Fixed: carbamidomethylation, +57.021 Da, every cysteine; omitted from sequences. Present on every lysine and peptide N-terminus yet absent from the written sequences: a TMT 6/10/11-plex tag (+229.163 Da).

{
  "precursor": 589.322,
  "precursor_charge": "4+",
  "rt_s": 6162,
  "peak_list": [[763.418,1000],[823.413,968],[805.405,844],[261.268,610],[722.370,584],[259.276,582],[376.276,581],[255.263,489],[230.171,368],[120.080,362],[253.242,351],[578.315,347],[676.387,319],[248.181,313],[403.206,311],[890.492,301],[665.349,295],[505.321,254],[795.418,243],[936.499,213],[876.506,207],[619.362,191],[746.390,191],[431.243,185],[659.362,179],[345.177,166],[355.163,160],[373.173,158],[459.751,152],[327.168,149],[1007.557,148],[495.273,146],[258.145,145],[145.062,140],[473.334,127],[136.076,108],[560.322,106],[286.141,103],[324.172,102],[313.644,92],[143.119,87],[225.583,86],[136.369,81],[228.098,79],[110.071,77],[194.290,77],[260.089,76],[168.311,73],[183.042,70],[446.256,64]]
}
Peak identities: 376.276 is y_1 | 505.321 is y_2 | 619.362 is y_3 | 676.387 is y_4 | 763.418 is y_5 | 876.506 is y_6 | 431.243 is b_3 | 578.315 is b_4 | 665.349 is b_5 | 722.370 is b_6 | 823.413 is b_7 | 936.499 is b_8 | 659.362 is y_4-NH3 | 746.390 is y_5-NH3 | 805.405 is b_7-H2O | 795.418 is a_7 | 145.062 is internal GS | 258.145 is internal AVS | 260.089 is internal SDG | 286.141 is internal DGL | 373.173 is internal AVSD | 120.080 is imm(F) | 230.171 is whole tag
Matches: {"GGSFSGTLAVSDGLLSGNEK": "99%"}
Molecular formula: C96[13C]8H170N24[15N]2O35 | Theoretical neutral mass: 2353.2531 Da | Intensity explained: 61% | Backbone bonds with an ion: 12 of 19 | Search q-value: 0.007 | Protein match: Keratin, type I cytoskeletal 19 (Krt19, P19001) | Location: 65-84 | Organism: Mus musculus | Order taken from the database: G1-S3, A9-L14

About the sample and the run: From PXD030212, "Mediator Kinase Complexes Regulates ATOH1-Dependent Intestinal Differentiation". The biological material was derived from Mus musculus. Digestion: trypsin. The instrument was Orbitrap Exploris 480.